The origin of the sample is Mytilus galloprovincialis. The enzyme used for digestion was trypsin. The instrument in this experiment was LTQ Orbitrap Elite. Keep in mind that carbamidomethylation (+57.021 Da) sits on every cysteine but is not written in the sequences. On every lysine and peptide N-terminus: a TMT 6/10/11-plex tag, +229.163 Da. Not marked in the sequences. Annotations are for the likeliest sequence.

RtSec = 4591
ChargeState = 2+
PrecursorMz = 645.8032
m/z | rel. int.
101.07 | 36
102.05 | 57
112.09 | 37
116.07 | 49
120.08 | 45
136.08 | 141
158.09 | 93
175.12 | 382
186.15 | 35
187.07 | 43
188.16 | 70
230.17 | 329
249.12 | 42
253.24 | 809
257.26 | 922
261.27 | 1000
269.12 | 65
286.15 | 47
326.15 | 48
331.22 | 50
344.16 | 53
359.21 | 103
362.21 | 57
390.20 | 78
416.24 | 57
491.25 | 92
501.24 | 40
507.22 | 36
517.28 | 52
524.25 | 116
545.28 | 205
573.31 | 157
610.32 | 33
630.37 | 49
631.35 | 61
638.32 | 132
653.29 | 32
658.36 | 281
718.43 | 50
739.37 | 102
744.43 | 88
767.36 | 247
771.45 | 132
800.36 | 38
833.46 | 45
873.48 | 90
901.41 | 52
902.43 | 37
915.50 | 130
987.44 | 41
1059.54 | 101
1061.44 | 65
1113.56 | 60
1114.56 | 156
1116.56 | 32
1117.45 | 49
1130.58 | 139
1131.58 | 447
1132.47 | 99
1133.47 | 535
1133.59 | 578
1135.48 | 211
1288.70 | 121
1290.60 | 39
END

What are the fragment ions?
175.12 y1; 524.25 y4; 653.29 y5; 800.36 y6; 901.41 y7; 390.20 b1; 491.25 b2; 638.32 b3; 767.36 b4; 987.44 b6; 158.09 y1-NH3; 286.15 y2-H2O; 344.16 y3-NH3; 507.22 y4-NH3; 362.21 a1; 610.32 a3; 739.37 a4; 1290.60 precursor; 102.05 imm. E; 112.09 imm. R-NH3; 120.08 imm. F; 136.08 imm. Y; 230.17 intact tag

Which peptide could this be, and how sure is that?
  CTFEYGER, confident, 99%

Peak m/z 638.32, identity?
Ion b3 is the peak at m/z 638.32: the first 3 residues (CTF), charge 1+.